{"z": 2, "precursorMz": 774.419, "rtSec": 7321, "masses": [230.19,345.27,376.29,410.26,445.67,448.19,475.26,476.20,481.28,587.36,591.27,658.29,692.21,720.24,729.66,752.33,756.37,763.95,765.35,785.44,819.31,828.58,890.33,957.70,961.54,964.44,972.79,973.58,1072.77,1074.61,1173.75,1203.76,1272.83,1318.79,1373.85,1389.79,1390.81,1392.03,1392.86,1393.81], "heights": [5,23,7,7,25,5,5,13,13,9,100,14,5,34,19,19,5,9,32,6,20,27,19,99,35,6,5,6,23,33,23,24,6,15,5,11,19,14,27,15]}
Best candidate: [TMT6plex]-DMDEVAALVVTR
P(correct): 0.99
Competing matches: none close
PTMs: a TMT 6/10/11-plex tag on the N-terminus
Elemental formula: C63[13C]4H115N16[15N]O22S
Theoretical neutral mass: 1546.8228 Da
Share of listed intensity explained: 72%
Backbone bonds with an ion: 11 of 11
Protein match: Uncharacterized protein (PAPYR_11318, A0ABQ8U5T1)
Species: Paratrimastix pyriformis
Neutral mass: 1546.823 Da
Peaks accounted for:
587.36 → y5
658.29 → y6 +A
729.66 → y7 +A
828.58 → y8 +V
957.70 → y9 +E
1072.77 → y10 +D
1203.76 → y11 +M
345.27 → b1 +[TMT6plex]-D
476.20 → b2 +M
591.27 → b3 +D
720.24 → b4 +E
819.31 → b5 +V
890.33 → b6 +A
961.54 → b7 +A
1074.61 → b8 +L
1173.75 → b9 +V
1272.83 → b10 +V
1373.85 → b11 +T
448.19 → a2
692.21 → a4
765.35 → precursor-H2O++

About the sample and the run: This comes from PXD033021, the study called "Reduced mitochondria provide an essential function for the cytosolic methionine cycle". The sample was taken from Paratrimastix pyriformis. Sample conditions: material: cells; tmt channels: differential centrifugation subcellular fractions (LOPIT). Proteins were digested with trypsin. Fragment spectra were generated by CID and measured on Orbitrap Fusion. Fragment m/z values are accurate only to about 0.5.